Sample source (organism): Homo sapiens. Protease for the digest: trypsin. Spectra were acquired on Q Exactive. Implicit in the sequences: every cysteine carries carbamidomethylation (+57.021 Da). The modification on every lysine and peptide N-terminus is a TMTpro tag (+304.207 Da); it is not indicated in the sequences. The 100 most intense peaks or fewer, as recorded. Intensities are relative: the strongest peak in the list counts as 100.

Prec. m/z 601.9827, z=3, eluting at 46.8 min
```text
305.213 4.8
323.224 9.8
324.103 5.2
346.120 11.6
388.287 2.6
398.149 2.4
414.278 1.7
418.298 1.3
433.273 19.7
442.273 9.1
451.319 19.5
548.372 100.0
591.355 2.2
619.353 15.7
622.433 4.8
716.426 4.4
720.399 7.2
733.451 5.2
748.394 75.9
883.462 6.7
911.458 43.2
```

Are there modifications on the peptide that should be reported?
No, there is none to report.

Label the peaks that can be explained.
305.213: intact tag; 324.103: internal-YC; 346.120: internal-CGQ; 433.273: b1; 451.319: y1; 548.372: y2; 591.355: a2; 619.353: b2; 716.426: y4-NH3; 720.399: a3; 733.451: y4; 748.394: b3; 883.462: a4; 911.458: b4

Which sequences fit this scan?
QWEYCGQPK
Chance of being right: 99%
Not ruled out: n/a

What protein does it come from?
Peptidyl-tRNA hydrolase 2, mitochondrial (PTRH2, Q9Y3E5), residues 107 to 115.

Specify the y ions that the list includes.
y1, y2 and y4.

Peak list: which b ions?
b1, b2, b3 and b4.